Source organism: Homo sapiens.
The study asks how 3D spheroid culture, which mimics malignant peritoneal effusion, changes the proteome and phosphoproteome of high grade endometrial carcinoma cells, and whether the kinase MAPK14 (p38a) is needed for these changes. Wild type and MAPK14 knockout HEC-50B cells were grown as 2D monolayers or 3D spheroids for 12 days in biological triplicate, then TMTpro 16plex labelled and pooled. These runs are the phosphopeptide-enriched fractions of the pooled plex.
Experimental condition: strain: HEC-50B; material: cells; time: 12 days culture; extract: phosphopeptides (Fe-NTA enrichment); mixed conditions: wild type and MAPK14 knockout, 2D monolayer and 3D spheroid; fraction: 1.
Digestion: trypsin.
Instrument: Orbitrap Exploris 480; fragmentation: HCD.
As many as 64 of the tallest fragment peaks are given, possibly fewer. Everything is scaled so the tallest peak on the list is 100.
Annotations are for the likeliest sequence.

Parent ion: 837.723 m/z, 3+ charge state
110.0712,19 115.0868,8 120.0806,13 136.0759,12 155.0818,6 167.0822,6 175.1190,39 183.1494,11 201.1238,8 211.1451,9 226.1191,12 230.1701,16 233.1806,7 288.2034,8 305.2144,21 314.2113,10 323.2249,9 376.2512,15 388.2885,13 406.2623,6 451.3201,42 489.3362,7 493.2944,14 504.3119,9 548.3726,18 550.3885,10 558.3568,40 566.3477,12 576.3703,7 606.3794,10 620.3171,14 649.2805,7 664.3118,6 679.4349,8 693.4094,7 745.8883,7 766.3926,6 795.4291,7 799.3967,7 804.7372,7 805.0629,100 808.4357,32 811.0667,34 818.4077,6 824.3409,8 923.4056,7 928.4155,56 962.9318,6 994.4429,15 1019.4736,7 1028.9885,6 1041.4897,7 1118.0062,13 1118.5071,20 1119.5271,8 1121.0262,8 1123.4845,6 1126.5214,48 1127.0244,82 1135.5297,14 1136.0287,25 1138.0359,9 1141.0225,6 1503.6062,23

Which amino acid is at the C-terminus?
R, arginine.

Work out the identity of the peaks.
175.1190 [y1 +R], 664.3118 [y5], 824.3409 [y6 +C[Carbamidomethyl]], 923.4056 [y7 +V], 994.4429 [y8 +A], 1123.4845 [y9 +E], 1503.6062 [y12 +GC[Carbamidomethyl]Y], 928.4155 [y15 2+ +PVR], 376.2512 [b1 +[TMTpro]-A], 489.3362 [b2 +L], 962.9318 [y16-H3PO4 2+], 1019.4736 [y17-H3PO4 2+], 558.3568 [b3-H3PO4], 745.8883 [b11-H3PO4 2+], 795.4291 [b12-H3PO4 2+], 805.0629 [parent-H3PO4 3+], 136.0759 [imm. Y], 305.2144 [whole tag]

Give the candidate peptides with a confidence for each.
[TMTpro]-ALS[Phospho]PVRGC[Carbamidomethyl]YEAVC[Carbamidomethyl]C[Carbamidomethyl]LSER
Conf.: 99%

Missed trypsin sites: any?
1, on the C-terminal side of R6.

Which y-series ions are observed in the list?
y1, y5, y6, y7, y8, y9, y12 and y15.